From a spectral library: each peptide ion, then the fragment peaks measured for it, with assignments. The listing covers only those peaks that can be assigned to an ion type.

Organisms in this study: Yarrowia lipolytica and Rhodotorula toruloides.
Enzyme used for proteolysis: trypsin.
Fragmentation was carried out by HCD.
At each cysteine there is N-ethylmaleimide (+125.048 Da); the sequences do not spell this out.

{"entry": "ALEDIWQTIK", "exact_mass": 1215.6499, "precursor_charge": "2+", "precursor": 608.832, "msms": [[129.1016, 61, "y1-18"], [130.0855, 68, "y1-17"], [147.1115, 130, "y1"], [157.1324, 766, "a2"], [159.0904, 47, "imm(W)"], [185.1273, 387, "b2"], [215.1379, 74, "internal-TI"], [243.1342, 48, "internal-LE"], [245.0757, 44, "internal-ED"], [358.1605, 79, "internal-LED"], [361.2434, 117, "y3"], [429.1974, 166, "b4"], [489.3011, 148, "y4"], [514.2838, 63, "a5"], [542.2814, 59, "b5"], [573.3141, 82, "y9^2"], [675.3801, 516, "y5"], [788.4636, 152, "y6"], [903.4907, 503, "y7"], [1014.5226, 118, "y8-18"], [1032.5334, 1000, "y8"]]}
Est. probability: 0.99

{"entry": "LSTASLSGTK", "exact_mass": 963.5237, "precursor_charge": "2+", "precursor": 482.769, "msms": [[129.1014, 84, "y1-18"], [130.0856, 37, "y1-17"], [145.0967, 78, "internal-TA-28"], [147.1124, 101, "y1"], [173.0912, 73, "internal-TA"], [173.1273, 323, "a2"], [201.1223, 286, "b2"], [284.1590, 153, "b3-18"], [305.1808, 94, "y3"], [373.7049, 634, "y8-18^2"], [382.7065, 109, "y8^2"], [392.2125, 203, "y4"], [505.2940, 131, "y5"], [592.3291, 583, "y6"], [645.3575, 71, "y7-18"], [663.3671, 482, "y7"], [764.4128, 1000, "y8"], [833.4286, 118, "y9-18"], [851.4448, 891, "y9"]]}
Est. probability: 0.99